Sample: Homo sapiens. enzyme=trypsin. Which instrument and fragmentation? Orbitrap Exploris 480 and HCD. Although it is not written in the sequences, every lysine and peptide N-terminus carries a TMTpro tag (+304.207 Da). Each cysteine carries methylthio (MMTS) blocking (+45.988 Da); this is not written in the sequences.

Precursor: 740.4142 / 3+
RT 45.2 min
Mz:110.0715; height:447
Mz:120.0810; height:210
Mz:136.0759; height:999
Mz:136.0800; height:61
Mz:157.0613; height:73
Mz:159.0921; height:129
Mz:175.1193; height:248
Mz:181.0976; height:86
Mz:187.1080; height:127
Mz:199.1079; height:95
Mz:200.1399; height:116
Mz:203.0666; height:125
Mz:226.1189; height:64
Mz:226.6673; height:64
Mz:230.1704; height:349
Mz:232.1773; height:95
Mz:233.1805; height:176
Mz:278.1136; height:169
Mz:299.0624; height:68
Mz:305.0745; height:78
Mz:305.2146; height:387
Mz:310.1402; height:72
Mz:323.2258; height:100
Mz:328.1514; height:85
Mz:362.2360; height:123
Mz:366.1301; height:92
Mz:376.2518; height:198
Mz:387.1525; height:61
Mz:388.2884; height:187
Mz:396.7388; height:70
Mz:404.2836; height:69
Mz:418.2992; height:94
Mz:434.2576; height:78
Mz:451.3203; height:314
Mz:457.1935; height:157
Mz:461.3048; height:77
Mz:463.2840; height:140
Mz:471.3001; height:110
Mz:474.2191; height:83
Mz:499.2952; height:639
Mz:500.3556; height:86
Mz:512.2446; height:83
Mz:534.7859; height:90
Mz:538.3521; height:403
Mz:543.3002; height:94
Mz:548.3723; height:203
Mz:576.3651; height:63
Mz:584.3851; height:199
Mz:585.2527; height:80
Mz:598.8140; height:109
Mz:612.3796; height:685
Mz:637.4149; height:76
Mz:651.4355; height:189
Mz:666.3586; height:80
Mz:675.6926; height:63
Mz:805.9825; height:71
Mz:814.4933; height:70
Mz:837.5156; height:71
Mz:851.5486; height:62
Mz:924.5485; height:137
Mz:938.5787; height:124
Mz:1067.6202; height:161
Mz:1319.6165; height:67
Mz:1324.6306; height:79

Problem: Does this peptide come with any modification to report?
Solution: No, none to report.

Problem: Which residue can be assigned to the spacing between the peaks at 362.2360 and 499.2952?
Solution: A difference of 137.0592 is observed; it matches histidine (H), residue mass 137.0589.

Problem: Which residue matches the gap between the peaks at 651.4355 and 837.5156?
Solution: gap=186.0801; residue=tryptophan (W); residue mass=186.0793

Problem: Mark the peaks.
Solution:
m/z 110.0715: immonium H
m/z 159.0921: immonium W
m/z 305.2146: cleaved tag
m/z 310.1402: internal PTE-H2O
m/z 328.1514: internal PTE
m/z 362.2360: b1
m/z 387.1525: internal EEQ
m/z 396.7388: b5-H2O²⁺
m/z 451.3203: y1
m/z 457.1935: internal PTEE
m/z 471.3001: a2
m/z 499.2952: b2
m/z 534.7859: b7²⁺
m/z 538.3521: y2
m/z 584.3851: a3
m/z 585.2527: internal PTEEQ
m/z 598.8140: b8²⁺
m/z 612.3796: b3
m/z 651.4355: y3
m/z 837.5156: y4
m/z 924.5485: y5

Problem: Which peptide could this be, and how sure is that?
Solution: GHIPTEEQVSWLSK (confident)

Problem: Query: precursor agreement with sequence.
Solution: Theoretical m/z 740.4154; mass error -1.6 ppm.